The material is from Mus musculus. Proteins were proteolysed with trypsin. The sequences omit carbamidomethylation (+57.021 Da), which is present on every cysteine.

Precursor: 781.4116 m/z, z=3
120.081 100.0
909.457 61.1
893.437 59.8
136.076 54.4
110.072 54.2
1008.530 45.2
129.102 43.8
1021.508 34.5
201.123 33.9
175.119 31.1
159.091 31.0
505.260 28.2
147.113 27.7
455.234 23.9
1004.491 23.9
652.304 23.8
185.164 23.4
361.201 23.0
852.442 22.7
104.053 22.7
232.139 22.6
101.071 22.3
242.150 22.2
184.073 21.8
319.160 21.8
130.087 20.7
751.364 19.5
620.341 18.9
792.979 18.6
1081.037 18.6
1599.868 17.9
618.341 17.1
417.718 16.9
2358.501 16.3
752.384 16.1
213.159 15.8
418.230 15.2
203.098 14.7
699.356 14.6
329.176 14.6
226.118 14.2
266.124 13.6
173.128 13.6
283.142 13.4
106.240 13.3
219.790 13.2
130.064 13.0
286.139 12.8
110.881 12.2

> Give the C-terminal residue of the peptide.
K (lysine).

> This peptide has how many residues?
The peptide is 22 residues long.

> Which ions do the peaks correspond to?
101.071 → immonium Q
104.053 → immonium M
110.072 → immonium H
129.102 → y1-H2O
130.087 → y1-NH3
147.113 → y1
173.128 → internal LS-CO
185.164 → internal VL-CO
201.123 → internal LS
213.159 → internal VL
242.150 → internal QI
266.124 → b2
319.160 → y3
361.201 → b6++
417.718 → b7-H2O++
418.230 → y4
455.234 → b8++
505.260 → y5
618.341 → y6
620.341 → b5
852.442 → b7
893.437 → y9
909.457 → b8
1008.530 → b9
1021.508 → y10

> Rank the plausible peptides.
HQILQTMGVLSLQGSMLSVGDK - 0.99

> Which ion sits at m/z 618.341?
That peak, m/z 618.341, is y6: the last 6 residues (LSVGDK), charge 1+.

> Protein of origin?
Pulmonary surfactant-associated protein A (Sftpa1, P35242), residues 116 to 137.